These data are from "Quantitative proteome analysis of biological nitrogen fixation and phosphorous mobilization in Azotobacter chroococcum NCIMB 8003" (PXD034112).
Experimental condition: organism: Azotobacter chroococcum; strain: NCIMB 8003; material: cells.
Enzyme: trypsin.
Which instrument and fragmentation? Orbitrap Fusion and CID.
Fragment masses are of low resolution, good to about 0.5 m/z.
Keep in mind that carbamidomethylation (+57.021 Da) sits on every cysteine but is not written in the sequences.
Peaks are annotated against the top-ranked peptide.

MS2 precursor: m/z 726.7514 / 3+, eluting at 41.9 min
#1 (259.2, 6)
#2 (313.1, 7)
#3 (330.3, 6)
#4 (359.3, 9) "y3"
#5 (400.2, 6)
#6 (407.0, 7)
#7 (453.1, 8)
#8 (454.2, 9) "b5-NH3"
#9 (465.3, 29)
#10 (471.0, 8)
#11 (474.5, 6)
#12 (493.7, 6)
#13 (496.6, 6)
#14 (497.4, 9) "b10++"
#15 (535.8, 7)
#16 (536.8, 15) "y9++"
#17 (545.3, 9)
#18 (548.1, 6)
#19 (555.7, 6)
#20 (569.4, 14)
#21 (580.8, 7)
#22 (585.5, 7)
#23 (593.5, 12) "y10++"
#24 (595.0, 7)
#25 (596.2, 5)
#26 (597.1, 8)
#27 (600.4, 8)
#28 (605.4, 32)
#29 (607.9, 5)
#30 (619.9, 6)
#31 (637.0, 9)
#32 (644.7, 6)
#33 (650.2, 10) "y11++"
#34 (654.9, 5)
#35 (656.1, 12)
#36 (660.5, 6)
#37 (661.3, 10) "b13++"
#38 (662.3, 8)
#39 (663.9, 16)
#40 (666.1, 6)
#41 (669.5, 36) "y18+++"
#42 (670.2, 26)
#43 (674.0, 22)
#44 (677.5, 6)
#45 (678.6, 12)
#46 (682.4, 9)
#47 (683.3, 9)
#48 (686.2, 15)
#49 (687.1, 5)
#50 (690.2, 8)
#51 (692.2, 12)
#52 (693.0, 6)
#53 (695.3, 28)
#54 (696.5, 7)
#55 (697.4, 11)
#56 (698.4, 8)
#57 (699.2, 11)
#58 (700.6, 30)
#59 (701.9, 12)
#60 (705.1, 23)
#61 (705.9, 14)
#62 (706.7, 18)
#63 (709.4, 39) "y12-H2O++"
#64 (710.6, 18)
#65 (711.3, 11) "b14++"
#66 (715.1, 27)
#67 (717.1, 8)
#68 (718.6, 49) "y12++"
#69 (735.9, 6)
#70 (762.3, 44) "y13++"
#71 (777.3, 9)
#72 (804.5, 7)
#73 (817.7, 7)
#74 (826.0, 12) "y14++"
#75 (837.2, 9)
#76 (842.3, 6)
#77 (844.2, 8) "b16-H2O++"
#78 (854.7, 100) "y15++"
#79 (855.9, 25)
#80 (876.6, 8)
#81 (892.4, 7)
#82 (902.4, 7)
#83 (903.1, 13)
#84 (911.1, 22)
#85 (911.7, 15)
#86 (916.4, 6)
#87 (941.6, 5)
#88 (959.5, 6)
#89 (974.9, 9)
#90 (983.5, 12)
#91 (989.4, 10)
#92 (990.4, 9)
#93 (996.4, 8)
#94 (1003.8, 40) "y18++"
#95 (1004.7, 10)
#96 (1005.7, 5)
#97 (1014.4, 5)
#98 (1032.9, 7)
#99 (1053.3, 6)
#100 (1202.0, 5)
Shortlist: {"ATGQLGQSHLLSQVKRDIAR": "99%"}
Mods: none; Molecular formula: C92H160N32O29; Theoretical neutral mass: 2177.2029 Da; Intensity explained: 32%; Bonds covered: 11 of 19; Neutral mass: 2177.232 Da